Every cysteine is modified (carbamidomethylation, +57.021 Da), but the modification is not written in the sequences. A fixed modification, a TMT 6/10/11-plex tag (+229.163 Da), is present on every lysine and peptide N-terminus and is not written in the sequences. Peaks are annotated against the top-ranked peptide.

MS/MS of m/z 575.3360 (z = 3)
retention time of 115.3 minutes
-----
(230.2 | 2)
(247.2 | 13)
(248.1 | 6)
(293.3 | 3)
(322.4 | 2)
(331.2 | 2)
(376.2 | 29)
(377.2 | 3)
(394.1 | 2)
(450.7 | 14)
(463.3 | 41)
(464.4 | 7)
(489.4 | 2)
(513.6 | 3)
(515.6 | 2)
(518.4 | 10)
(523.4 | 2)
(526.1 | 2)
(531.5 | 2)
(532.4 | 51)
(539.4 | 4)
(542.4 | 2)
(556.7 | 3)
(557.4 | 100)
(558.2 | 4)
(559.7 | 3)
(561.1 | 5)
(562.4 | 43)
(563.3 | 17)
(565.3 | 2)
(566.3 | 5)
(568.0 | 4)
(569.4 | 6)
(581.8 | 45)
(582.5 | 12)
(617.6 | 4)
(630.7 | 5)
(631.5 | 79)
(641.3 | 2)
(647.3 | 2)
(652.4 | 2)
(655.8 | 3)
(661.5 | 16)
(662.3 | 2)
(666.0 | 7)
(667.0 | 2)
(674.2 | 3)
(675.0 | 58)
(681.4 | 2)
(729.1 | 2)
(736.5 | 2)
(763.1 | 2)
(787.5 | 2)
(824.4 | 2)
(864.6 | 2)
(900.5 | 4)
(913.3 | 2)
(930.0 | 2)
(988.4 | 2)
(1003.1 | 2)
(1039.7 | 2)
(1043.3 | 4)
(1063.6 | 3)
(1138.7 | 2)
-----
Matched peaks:
m/z 631.5: b8^2+
m/z 675.0: b9^2+
m/z 532.4: b6^2+
m/z 581.8: b7^2+
m/z 562.4: y3
m/z 463.3: y2
m/z 376.2: y1
m/z 563.3: y3 isotope
m/z 661.5: y4
m/z 450.7: b5^2+
m/z 464.4: y2 isotope
m/z 900.5: b5
m/z 1063.6: b6
m/z 377.2: y1 isotope
m/z 824.4: y5
m/z 331.2: y4^2+
m/z 662.3: y4 isotope
Leading candidate: HLFCLYVVSK (99%)
Precursor mass error: -2.0 ppm | Backbone bonds with an ion: 5 of 9 | Source protein: Carnitine O-palmitoyltransferase 1, liver isoform (CPT1A, P50416) | Residues: 656-665 | Taxon: Homo sapiens | Neutral mass: 1722.986 Da | Stretches of unproven order: H1-L5

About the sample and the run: The analysed material came from Homo sapiens. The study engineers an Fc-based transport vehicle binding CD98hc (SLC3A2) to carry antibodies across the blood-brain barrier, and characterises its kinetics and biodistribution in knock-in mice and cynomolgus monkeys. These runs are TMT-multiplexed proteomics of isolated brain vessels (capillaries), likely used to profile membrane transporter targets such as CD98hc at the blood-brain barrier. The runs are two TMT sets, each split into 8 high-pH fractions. Digestion of the proteins employed trypsin. Instrument = Orbitrap Fusion; fragmentation = CID. Fragments were measured at unit resolution, so match them within 0.5 m/z.